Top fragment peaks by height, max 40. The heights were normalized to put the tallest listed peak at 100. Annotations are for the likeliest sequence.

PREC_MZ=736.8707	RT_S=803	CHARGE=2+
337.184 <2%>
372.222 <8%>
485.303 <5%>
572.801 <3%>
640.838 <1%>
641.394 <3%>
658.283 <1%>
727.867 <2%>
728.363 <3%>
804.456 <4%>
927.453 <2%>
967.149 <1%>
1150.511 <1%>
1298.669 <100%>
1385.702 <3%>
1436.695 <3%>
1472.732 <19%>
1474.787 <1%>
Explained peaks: y3 (372.222), y4 (485.303), y6 (641.394), y7 (804.456), y10++ (572.801), y12 (1298.669), y13 (1385.702), y12-H2O++ (640.838), precursor-H2O++ (727.867), precursor-NH3++ (728.363), precursor (1472.732), int PGPNEY (658.283)
Peptide call: SSPGPNEYGVLPQK (0.99)
Modified residues: none
Formula: C65H101N17O22
Calculated monoisotopic mass: 1471.7307 Da
Intensity explained: 94%
Bonds covered: 7 of 13
Residues whose order the peaks leave open: P3-G4, P5-E7, G9-V10, P12-K14

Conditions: Sample from Akkermansia muciniphila ATCC BAA-835. Experimental condition: strain: ATCC BAA-835; treatment: monoculture; medium: BHI base medium; material: cell pellet; time: 24 h. The digest was prepared with trypsin. Which instrument? timsTOF Pro.